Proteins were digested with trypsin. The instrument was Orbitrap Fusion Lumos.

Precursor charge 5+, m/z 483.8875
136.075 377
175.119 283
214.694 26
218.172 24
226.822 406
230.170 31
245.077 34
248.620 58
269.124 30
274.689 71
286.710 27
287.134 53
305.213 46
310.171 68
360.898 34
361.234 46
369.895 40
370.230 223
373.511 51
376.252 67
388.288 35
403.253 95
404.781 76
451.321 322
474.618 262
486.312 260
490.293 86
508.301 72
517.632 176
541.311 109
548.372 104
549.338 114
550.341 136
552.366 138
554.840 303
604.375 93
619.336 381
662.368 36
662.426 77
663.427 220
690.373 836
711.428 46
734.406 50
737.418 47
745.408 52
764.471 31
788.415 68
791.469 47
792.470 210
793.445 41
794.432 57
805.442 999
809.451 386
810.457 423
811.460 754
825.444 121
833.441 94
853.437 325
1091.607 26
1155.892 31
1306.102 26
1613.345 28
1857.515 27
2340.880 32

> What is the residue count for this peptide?
Residue count: 13.

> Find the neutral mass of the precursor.
(m/z − 1.00728) × 5 = 2414.401 Da.

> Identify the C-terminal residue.
Lysine (K).

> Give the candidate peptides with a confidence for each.
[TMTpro]-K[TMTpro]AYHVVDEAELTK[TMTpro], strong, 95%

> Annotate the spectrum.
y1 (451.321), y2 (552.366), b2(2+) (404.781), b3(2+) (486.312), b4(2+) (554.840), b4(3+) (370.230), b5(2+) (604.375), b5(3+) (403.253), b7(2+) (711.428), b7(3+) (474.618), b8(3+) (517.632), b9(2+) (811.460), b9(3+) (541.311), Y immonium (136.075), cleaved tag (305.213)